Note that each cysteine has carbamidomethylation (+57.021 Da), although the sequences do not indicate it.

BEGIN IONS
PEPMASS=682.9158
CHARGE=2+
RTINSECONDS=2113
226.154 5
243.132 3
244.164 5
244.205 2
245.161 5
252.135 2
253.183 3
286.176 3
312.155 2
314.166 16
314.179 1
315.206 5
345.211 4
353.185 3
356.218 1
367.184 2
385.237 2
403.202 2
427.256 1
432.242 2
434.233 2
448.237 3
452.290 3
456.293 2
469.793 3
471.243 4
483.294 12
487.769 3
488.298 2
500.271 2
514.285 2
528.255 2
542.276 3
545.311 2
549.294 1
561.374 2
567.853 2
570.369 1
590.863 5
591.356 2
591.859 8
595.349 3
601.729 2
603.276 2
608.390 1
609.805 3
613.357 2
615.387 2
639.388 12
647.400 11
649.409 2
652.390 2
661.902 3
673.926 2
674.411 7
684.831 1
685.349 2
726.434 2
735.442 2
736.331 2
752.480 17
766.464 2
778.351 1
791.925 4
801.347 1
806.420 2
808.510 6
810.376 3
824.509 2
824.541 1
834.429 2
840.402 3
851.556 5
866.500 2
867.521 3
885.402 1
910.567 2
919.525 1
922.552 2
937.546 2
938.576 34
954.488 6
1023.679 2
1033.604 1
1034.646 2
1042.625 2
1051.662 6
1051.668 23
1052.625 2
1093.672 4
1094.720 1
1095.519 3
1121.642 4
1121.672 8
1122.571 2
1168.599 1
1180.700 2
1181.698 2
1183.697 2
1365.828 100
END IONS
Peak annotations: 226.154 y2-H2O, 244.164 y2, 286.176 a3, 314.166 b3, 315.206 y3, 356.218 internal-LEL, 427.256 b4, 456.293 internal-SVLR, 469.793 y9²⁺, 483.294 y5, 514.285 b5, 590.863 y11²⁺, 595.349 b6-H2O, 613.357 b6, 639.388 y6, 647.400 y12²⁺, 674.411 precursor-NH3²⁺, 726.434 b7, 735.442 y7-NH3, 752.480 y7, 851.556 y8, 938.576 y9, 1033.604 b10-NH3, 1034.646 y10-NH3, 1051.662 y10, 1093.672 a11, 1121.672 b11, 1180.700 y11, 1181.698 y11 iso1
Peptide call: ALELSVLRPAAPK
Certainty: 99%
Cleavages seen: 10 of 12; Protein: Alpha/beta hydrolase family protein (CCNA_00901, A0A0H3C6S1); Residues: 40-52; Taxon: Caulobacter vibrioides; Measured neutral mass: 1363.817 Da

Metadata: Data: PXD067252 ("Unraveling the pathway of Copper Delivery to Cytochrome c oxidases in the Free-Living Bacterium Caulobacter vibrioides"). The sample originates from Caulobacter vibrioides NA1000. Sample conditions: strain: NA1000; material: whole cells. Proteolysis: trypsin. The peptides were measured on timsTOF Pro.